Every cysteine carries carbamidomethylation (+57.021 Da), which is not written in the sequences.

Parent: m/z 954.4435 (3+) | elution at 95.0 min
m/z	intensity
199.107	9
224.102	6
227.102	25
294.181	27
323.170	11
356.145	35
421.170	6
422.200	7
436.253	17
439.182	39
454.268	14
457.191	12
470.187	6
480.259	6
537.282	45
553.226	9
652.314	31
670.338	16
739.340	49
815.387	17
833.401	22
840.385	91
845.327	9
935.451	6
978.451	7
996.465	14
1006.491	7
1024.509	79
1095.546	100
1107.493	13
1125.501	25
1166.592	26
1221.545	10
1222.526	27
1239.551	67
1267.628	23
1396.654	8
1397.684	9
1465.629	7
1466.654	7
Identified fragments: 199.107 int PE-CO | 224.102 b3-H2O | 227.102 int PE | 294.181 y2 | 323.170 b4-H2O | 356.145 int PEE | 436.253 b5-H2O | 454.268 b5 | 457.191 int PEET | 470.187 int ENPE | 480.259 y3 | 537.282 y4 | 652.314 y5 | 670.338 b7 | 739.340 y6 | 815.387 b8-H2O | 833.401 b8 | 840.385 y7 | 935.451 y8-H2O | 978.451 b9-H2O | 996.465 b9 | 1006.491 y9-H2O | 1024.509 y9 | 1095.546 y10 | 1107.493 b10-H2O | 1125.501 b10 | 1166.592 y11 | 1221.545 b11-H2O | 1222.526 b11-NH3 | 1239.551 b11 | 1267.628 y12
Match: GPSVLSEYYENPEETAAALTSDGWFK - almost certain, 99%
Mods: none | Formula: C129H185N29O45 | From protein: AMP-dependent synthetase/ligase domain-containing protein (SMACR_01764, A0A8S9A0U6) | Position in protein: 520-545 | Protein's organism: Sordaria macrospora | Residues whose order the peaks leave open: G1-L5, S6-E7, P12-E14, A18-L19, F25-K26

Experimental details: This sample is of Sordaria macrospora origin. Sample conditions: strain: R19027 (wild type); genotype: wild type; genome: PRJNA391581; material: mycelium; time: 7 days; medium: BMM liquid medium; method: trypsin digestion, pH 8. The proteins had been digested by trypsin.